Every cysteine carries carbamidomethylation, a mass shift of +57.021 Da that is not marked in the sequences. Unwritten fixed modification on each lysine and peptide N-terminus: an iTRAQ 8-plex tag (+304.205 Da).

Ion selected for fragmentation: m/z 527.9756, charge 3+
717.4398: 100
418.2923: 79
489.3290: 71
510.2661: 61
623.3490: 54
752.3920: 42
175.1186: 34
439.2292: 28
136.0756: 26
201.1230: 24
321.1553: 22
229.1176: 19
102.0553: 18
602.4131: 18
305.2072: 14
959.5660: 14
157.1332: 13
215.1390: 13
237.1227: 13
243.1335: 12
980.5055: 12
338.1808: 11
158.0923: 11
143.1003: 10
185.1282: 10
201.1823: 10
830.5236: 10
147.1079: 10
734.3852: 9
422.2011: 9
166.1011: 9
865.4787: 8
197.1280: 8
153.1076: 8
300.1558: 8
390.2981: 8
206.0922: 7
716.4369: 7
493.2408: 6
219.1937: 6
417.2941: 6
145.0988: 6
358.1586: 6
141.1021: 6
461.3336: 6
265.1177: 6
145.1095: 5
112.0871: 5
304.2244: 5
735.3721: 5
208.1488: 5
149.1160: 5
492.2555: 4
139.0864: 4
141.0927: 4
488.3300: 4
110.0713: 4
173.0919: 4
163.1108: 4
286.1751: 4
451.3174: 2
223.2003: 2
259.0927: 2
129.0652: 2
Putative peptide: LALDIEIATYR (confidence 0.60); LALDLEIATYR (confidence 0.35)
The I/L forms fit the peaks equally well.
Matched peaks (top candidate):
717.4398: 100 = b(4)
418.2923: 79 = b(1)
489.3290: 71 = b(2)
510.2661: 61 = y(4)
623.3490: 54 = y(5)
752.3920: 42 = y(6)
175.1186: 34 = y(1)
439.2292: 28 = y(3)
136.0756: 26 = immonium Y
201.1230: 24 = LD-CO internal
321.1553: 22 = y(2)-NH3
229.1176: 19 = LD internal
102.0553: 18 = immonium E
602.4131: 18 = b(3)
305.2072: 14 = unknown
959.5660: 14 = b(6)
157.1332: 13 = AL-CO internal
215.1390: 13 = IE-CO internal
237.1227: 13 = TY-CO internal
243.1335: 12 = IE internal
980.5055: 12 = y(8)
338.1808: 11 = y(2)
158.0923: 11 = y(1)-NH3
143.1003: 10 = unknown
185.1282: 10 = AL internal
201.1823: 10 = unknown
830.5236: 10 = b(5)
147.1079: 10 = unknown
734.3852: 9 = y(6)-H2O
422.2011: 9 = y(3)-NH3
166.1011: 9 = unknown
865.4787: 8 = y(7)
197.1280: 8 = unknown
153.1076: 8 = unknown
300.1558: 8 = ALD internal
390.2981: 8 = a(1)
206.0922: 7 = unknown
716.4369: 7 = unknown
493.2408: 6 = y(4)-NH3
219.1937: 6 = unknown
417.2941: 6 = unknown
145.0988: 6 = unknown
358.1586: 6 = DIE internal
141.1021: 6 = unknown
461.3336: 6 = a(2)
265.1177: 6 = TY internal
145.1095: 5 = unknown
112.0871: 5 = immonium R-NH3
304.2244: 5 = unknown
735.3721: 5 = y(6)-NH3
208.1488: 5 = unknown
149.1160: 5 = unknown
492.2555: 4 = y(4)-H2O
139.0864: 4 = unknown
141.0927: 4 = unknown
488.3300: 4 = unknown
110.0713: 4 = unknown
173.0919: 4 = AT internal
163.1108: 4 = unknown
286.1751: 4 = IAT internal
451.3174: 2 = unknown
223.2003: 2 = unknown
259.0927: 2 = unknown
129.0652: 2 = unknown

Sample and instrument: The enzyme used for digestion was trypsin. The experiment used Q Exactive as its mass spectrometer.